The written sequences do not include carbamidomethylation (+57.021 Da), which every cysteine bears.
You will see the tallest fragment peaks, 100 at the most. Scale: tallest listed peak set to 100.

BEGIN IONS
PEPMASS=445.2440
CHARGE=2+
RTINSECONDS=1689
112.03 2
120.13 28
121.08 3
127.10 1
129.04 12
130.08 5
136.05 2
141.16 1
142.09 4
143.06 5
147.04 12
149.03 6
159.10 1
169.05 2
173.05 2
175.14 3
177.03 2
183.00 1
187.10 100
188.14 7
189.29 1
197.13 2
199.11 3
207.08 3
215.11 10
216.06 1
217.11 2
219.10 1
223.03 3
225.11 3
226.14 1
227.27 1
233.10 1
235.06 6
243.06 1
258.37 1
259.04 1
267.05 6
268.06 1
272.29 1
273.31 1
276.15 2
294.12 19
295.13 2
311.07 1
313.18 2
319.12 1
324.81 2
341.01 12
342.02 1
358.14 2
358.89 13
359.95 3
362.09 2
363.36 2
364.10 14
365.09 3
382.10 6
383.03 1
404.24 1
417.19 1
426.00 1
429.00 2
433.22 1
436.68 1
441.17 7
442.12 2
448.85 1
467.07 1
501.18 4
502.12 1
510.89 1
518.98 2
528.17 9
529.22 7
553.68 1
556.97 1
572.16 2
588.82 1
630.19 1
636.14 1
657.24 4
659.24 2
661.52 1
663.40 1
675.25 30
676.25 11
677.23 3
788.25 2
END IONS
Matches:
1. TIFSFFK: 99%
Modified residues: none | Monoisotopic mass: 888.4745 Da | Error: -1.2 ppm | Intensity explained: 55% | Order taken from the database: T1-I2
What each peak is: {"120.13": "immonium F", "129.04": "y1-H2O", "147.04": "y1", "187.10": "a2", "197.13": "b2-H2O", "215.11": "b2", "294.12": "y2", "441.17": "y3", "442.12": "y3 iso1", "528.17": "y4", "657.24": "y5-H2O", "675.25": "y5", "676.25": "y5 iso1"}

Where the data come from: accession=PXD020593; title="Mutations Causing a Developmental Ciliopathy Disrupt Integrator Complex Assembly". The study's record names Drosophila melanogaster and Homo sapiens. The sample: strain: S2. Cleaved with trypsin. Measurements were performed with Orbitrap Fusion as the instrument. Expect fragment mass errors of up to 0.5 m/z.